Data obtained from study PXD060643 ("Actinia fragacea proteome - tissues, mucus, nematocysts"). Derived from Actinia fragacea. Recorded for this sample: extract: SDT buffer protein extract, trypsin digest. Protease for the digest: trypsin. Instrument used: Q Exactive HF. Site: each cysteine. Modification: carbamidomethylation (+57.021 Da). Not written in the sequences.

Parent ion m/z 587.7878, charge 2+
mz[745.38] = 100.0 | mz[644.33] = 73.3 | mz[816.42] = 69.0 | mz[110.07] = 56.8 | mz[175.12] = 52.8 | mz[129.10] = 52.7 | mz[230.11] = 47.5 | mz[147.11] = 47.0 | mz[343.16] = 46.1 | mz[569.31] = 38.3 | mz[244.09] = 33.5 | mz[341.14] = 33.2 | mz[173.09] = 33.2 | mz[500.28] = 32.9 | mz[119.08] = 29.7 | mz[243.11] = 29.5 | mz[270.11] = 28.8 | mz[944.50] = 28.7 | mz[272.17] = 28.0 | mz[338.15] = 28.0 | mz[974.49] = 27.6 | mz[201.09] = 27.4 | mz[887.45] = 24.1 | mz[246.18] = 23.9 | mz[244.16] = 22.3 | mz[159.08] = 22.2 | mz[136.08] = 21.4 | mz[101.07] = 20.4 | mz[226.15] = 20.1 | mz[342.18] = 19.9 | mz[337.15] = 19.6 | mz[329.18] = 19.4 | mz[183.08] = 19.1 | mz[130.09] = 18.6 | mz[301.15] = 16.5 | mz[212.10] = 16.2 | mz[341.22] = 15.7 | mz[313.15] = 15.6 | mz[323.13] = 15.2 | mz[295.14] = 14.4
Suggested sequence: EASAATGSPIDR
ID confidence: 0.99
PTMs: none; Calculated monoisotopic mass: 1173.5626 Da; Error: -1.3 ppm; Bonds covered: 7 of 11; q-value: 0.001; Cleavage: one end was not made by the enzyme
Fragment matches:
| m/z | ion |
|---|---|
| 175.12 | y1 |
| 500.28 | y4 |
| 644.33 | y6 |
| 745.38 | y7 |
| 816.42 | y8 |
| 887.45 | y9 |
| 974.49 | y10 |
| 201.09 | b2 |
| 183.08 | b2-H2O |
| 270.11 | b3-H2O |
| 341.14 | b4-H2O |
| 173.09 | a2 |
| 159.08 | int. AS |
| 212.10 | int. ASA-H2O |
| 230.11 | int. ASA |
| 301.15 | int. ASAA |
| 343.16 | int. TGSP |